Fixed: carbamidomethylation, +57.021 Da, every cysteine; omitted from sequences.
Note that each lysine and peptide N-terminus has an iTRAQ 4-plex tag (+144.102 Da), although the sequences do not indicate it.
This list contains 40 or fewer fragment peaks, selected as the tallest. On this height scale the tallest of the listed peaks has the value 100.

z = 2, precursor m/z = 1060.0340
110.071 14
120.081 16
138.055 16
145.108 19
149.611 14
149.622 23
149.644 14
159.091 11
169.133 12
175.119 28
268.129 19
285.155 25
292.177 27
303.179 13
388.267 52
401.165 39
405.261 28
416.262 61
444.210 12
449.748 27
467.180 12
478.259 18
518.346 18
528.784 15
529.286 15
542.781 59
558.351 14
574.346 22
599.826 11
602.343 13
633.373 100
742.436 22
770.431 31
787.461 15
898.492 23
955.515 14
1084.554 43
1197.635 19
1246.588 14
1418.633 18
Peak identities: b1 (292.177) | b2 (405.261) | b3 (518.346) | b4 (633.373) | b5 (770.431) | b6 (898.492) | b7 (955.515) | b8 (1084.554) | b9 (1197.635) | y3-H2O (285.155) | a5 (742.436) | internal PSTD (401.165) | Imm-H (110.071) | Imm-F (120.081) | tag ion (145.108)
Match: FLLDHQGELFPSTDAQGV picked at isotope +1
P(correct): 90%
Other contenders: none
Molecular formula: C93[13C]3H144N23[15N]O30
Monoisotopic mass: 2117.0551 Da
Intensity explained: 45%
Precursor neutral mass: 2118.053 Da (M+1 peak)
Order not fixed by the main ion series: F10-V18

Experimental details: This sample is of Mus musculus origin. Recorded for this sample: material: sperm; itraq mix: Cmtm4 knockout and wild type. Digested with trypsin. Spectra were acquired on Q Exactive.